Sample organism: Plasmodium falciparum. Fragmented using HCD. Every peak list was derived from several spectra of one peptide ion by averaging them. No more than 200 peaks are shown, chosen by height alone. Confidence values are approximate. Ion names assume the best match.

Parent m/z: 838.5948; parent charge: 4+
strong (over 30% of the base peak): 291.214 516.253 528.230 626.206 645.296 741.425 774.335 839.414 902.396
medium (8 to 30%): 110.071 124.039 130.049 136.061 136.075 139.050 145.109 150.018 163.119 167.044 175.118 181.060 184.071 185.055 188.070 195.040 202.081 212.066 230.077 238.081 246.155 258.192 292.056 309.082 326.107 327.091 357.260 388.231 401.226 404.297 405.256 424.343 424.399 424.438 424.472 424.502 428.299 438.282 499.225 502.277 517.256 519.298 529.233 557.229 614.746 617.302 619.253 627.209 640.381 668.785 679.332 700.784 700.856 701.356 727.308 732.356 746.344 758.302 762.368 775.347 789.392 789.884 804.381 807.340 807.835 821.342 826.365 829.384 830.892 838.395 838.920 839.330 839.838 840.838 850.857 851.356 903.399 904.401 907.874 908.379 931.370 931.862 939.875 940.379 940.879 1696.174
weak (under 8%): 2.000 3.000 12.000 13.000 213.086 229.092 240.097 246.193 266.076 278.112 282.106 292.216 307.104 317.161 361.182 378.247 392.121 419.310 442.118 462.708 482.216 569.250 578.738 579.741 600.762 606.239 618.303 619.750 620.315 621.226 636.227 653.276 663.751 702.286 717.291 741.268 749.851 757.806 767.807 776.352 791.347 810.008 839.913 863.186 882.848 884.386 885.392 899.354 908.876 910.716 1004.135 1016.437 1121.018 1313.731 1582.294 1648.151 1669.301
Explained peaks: y_1 +K(itraq4) at 291.214, y_2 +N at 405.256, y_3 +N at 519.298, y_4 +C(cam) at 679.332, y_5 +M(ox) at 826.365, y_6^2 +H at 482.216, y_8^2 +C(cam)N at 619.253, y_9^2 +Y at 700.784, y_10^2 +N at 757.806, y_12^2 +SY at 882.848, y_13^2 +N at 939.875, b_2 +(itraq4)-QQ at 401.226, b_3 +D at 516.253, b_4 +E at 645.296, b_5 +E at 774.335, b_6 +Q at 902.396, b_7 +N at 1016.437, y_2-NH3 at 388.231, y_3-NH3 at 502.277, y_5-CH4SO at 762.368, y_9-CH4SO^2 at 668.785, y_12-CH4SO^2 at 850.857, y_13-CH4SO^2 at 907.874, y_13-NH3^2 at 931.370, b_3-NH3 at 499.225, b_6-H2O at 884.386, a_4 at 617.302, a_5 at 746.344, imm(H) at 110.071, imm(Y) at 136.075, whole tag at 145.109, y_1 iso1 at 292.216, b_3 iso1 at 517.256, y_8^2 iso1 at 619.750, y_10^2 iso1 at 758.302, b_5 iso1 at 775.347, b_5 iso2 at 776.352, y_12-CH4SO^2 iso1 at 851.356, b_6-H2O iso1 at 885.392, b_6 iso1 at 903.399, b_6 iso2 at 904.401, y_13-CH4SO^2 iso1 at 908.379, y_13-CH4SO^2 iso2 at 908.876, y_13-NH3^2 iso1 at 931.862, y_13^2 iso1 at 940.379, y_13^2 iso2 at 940.879
Match: (itraq4)-QQDEEQNNDDINSYNYC(cam)NHM(ox)C(cam)NNK(itraq4) (prob. 99%)
Chemical formula: C127[13C]6H199N41[15N]2O53S3
Calculated mass: 3350.3503 Da